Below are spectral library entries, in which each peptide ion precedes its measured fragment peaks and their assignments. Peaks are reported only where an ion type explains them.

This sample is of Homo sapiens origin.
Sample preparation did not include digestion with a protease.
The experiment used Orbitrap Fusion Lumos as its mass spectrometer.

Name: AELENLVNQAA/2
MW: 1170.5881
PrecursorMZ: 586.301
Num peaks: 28
101.0713 125 Q immonium
102.0553 85 E immonium
161.0925 402 y2
173.0927 270 a2
201.0876 668 b2
271.1411 136 y3-H2O
289.1516 85 y3
314.1470 259 int NQA
314.1722 184 b3
327.2038 107 int NLV
342.1786 190 int VNQ
357.1782 271 int LEN
386.1689 120 y4-NH3
403.1953 256 y4
443.2155 208 b4
470.2624 137 int LENL
502.2639 87 y5
540.2326 167 b5-NH3
557.2590 267 b5
642.3489 182 a6
653.3177 318 b6-NH3
670.3442 999 b6
752.3860 287 b7-NH3
769.4132 416 b7
866.4304 91 b8-NH3
883.4556 445 b8
994.4893 186 b9-NH3
1011.5150 596 b9
Certainty: 0.99

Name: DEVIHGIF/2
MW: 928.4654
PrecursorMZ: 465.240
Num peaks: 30
102.0554 51 E immonium
110.0717 149 H immonium
120.0812 497 F immonium
143.1184 29 int GI-CO
166.0870 762 y1
171.1135 23 int GI
195.0883 167 int HG
217.0828 999 a2
223.1563 26 int IH-CO
245.0776 826 b2
251.1511 217 int IH
308.1728 379 int IHG
317.1540 27 b6-H2O++
344.1465 157 b3
350.2200 243 int VIH
407.2416 355 int VIHG
421.2573 159 int IHGI
455.2419 54 y4-H2O
473.2522 583 y4
586.3369 327 y5
594.2901 115 b5
623.3170 106 a6
633.3016 83 b6-H2O
651.3120 913 b6
685.4057 539 y6
736.4019 498 a7
746.3852 34 b7-H2O
764.3964 324 b7
796.4379 32 y7-H2O
814.4493 24 y7
Certainty: 0.99

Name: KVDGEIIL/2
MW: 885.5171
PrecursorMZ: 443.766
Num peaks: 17
132.1024 257 y1
245.1867 78 y2
300.1562 14 int GEI
302.0992 52 int DGE
343.1986 27 b3
400.2202 10 b4
401.1680 26 int VDGE
415.1838 120 int DGEI
501.2688 39 a5
511.2526 45 b5-H2O
529.2635 297 b5
614.3528 315 a6
624.3373 79 b6-H2O
642.3479 999 b6
727.4374 128 a7
737.4222 12 b7-H2O
755.4324 272 b7
Certainty: 0.98

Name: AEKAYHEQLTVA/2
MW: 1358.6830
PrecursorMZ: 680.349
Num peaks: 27
102.0552 21 E immonium
110.0716 31 H immonium
173.0925 63 a2
173.1290 52 int TV-CO
189.1239 92 y2
201.0875 73 b2
201.1239 78 int TV
290.1721 30 y3
382.2098 18 b4-H2O
400.2203 33 b4
563.2865 34 b5
700.3445 78 b6
797.4207 31 y7
829.3871 77 b7
942.4724 21 y8-H2O
957.4460 386 b8
1031.5179 33 y9
1042.5356 176 a9
1070.5300 480 b9
1143.5834 127 a10
1153.5677 999 b10-H2O
1159.6124 41 y10
1171.5779 740 b10
1242.6523 92 a11
1252.6365 278 b11-H2O
1270.6472 191 b11
1359.6937 260 p
Certainty: 0.99

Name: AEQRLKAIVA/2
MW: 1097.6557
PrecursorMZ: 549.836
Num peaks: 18
173.0931 23 a2
189.1243 68 y2
201.0881 28 b2
412.2941 13 int KAIV
485.2494 16 b4
598.3340 32 b5
726.4296 127 b6
769.4718 24 a7
779.4572 74 b7-H2O
797.4670 228 b7
882.5565 258 a8
892.5408 12 b8-H2O
898.5881 67 y8
910.5511 436 b8
981.6251 433 a9
1009.6204 221 b9
1027.6310 43 y9
1098.6685 999 p
Certainty: 0.99

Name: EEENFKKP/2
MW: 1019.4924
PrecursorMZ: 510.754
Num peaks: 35
102.0553 48 a1
116.0710 479 y1
120.0808 24 F immonium
226.1558 68 y2-H2O
231.0983 113 a2
241.0826 127 b2-H2O
244.0935 40 int EN
244.1663 129 y2
257.1981 115 int KK
259.0933 73 b2
262.1195 17 int NF
276.1716 89 int FK
370.1259 46 b3-H2O
372.2618 35 y3
388.1366 19 b3
390.2146 28 int NFK
391.1630 21 int ENF
404.2669 56 int FKK
484.1690 100 b4-H2O
502.1800 25 b4
518.3101 46 int NFKK
519.3308 54 y4
616.3482 19 y5-NH3
621.2535 40 a5
631.2382 112 b5-H2O
633.3743 66 y5
649.2488 69 b5
744.4080 64 y6-H2O
762.4172 240 y6
777.3450 16 b6
873.4484 34 y7-H2O
887.4289 303 b7-H2O
891.4601 97 y7
905.4391 514 b7
1020.5042 999 p
Certainty: 0.99